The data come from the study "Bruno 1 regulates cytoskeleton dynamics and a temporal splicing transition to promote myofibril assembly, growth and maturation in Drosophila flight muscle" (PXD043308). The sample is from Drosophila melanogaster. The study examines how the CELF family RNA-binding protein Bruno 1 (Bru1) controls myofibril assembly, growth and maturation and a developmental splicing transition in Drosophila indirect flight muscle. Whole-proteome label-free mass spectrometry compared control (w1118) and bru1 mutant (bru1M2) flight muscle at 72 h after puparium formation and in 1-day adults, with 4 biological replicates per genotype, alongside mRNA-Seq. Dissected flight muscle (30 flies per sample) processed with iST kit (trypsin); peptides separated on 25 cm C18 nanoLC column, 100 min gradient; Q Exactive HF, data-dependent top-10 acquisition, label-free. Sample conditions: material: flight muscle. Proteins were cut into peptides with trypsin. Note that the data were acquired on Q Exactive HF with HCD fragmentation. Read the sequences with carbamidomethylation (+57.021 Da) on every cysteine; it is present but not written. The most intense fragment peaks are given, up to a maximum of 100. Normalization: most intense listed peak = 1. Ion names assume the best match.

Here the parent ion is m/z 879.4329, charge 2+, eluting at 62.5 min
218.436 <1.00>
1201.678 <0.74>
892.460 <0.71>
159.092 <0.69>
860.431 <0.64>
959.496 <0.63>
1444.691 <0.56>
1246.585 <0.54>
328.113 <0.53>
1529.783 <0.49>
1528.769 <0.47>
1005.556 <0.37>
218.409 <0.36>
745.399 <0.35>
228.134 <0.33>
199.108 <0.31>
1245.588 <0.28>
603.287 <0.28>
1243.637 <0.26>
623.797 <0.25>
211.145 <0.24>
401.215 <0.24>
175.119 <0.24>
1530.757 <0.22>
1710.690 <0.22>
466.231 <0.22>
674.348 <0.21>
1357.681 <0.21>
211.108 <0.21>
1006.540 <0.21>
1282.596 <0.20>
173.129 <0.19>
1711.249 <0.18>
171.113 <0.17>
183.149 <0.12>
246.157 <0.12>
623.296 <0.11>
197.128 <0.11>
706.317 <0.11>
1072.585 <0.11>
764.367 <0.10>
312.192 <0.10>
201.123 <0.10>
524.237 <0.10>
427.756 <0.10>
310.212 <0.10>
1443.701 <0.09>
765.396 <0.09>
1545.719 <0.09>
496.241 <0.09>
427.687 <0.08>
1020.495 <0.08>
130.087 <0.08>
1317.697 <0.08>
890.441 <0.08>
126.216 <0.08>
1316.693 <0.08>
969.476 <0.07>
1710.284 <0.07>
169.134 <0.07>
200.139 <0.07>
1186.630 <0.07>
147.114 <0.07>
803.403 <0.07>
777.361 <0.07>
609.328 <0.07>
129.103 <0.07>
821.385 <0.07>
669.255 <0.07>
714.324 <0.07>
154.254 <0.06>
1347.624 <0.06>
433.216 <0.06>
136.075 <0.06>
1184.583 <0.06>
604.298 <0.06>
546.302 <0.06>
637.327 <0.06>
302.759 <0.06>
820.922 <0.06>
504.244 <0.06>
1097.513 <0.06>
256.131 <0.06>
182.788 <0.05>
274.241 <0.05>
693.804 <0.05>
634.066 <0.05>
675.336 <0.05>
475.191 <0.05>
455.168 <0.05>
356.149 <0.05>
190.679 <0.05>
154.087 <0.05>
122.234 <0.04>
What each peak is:
159.092 Imm-W
860.431 y8
959.496 y9
603.287 y5
1243.637 y12
466.231 y4
1357.681 y13
1072.585 y10
130.087 y1-NH3
1186.630 y11
147.114 y1
803.403 y7
129.103 y1-H2O
821.385 y15-NH3(2+)
669.255 b6-NH3
675.336 b13(2+)
Rank 1: VDWNGNIVGSLHGFDK
Estimated confidence: 0.99
Close rivals: n/a
Modified residues: none
Molecular formula: C79H116N22O24
Monoisotopic mass: 1756.8533 Da
Bonds covered: 11 of 15
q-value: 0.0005
Observed mass: 1756.851 Da
Probably co-isolated: LPTPTPEELAAMEEAR [z=2] - y1 175.119, b2 211.145, y2 246.157, b3 312.192, y4 504.244, y6 706.317, y7 777.361, y8 890.441, y11 1245.588